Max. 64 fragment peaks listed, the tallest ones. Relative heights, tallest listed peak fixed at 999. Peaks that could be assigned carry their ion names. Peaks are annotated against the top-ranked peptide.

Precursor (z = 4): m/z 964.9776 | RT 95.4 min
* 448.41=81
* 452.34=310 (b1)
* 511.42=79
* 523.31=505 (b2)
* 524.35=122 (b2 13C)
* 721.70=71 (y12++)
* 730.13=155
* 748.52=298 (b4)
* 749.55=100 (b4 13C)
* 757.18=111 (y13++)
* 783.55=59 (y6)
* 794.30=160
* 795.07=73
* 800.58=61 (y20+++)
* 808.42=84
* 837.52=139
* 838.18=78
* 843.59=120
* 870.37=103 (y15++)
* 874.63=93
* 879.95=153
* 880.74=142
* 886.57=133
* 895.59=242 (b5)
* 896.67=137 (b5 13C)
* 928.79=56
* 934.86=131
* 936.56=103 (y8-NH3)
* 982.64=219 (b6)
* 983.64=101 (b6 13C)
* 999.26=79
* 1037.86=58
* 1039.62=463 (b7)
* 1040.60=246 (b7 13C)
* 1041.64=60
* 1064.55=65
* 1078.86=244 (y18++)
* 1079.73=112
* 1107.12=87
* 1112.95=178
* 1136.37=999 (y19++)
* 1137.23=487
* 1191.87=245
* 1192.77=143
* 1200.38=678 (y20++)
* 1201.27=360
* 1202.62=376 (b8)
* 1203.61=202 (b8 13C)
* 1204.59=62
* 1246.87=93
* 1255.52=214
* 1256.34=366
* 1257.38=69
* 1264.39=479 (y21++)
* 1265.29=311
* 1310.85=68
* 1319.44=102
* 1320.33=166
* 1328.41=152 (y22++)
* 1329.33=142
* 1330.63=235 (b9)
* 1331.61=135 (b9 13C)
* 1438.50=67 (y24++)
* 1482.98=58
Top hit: [+304.2054]-FAPQFSGYQQQDC[+57.0215]QELLAFLLDGLHEDLNR
Confidence: secure
Other candidates: n/a
Mass error: -0.5 ppm | Cleavages seen: 15 of 29 | Protein match: Ubiquitin carboxyl-terminal hydrolase 15 (Usp15, Q9R085) | Position in protein: 340-369 | Order not shown by the fragments: P3-Q4, C13-E15, F19-L24, H25-R30

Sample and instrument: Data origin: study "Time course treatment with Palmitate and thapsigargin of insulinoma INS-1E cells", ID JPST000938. The sample comes from Rattus rattus. The sample: material: INS-1E insulinoma cells; strain: INS-1E. The protease here was trypsin. Data were collected with CID fragmentation on LTQ Orbitrap Velos. Fragments were measured at unit resolution, so match them within 0.5 m/z.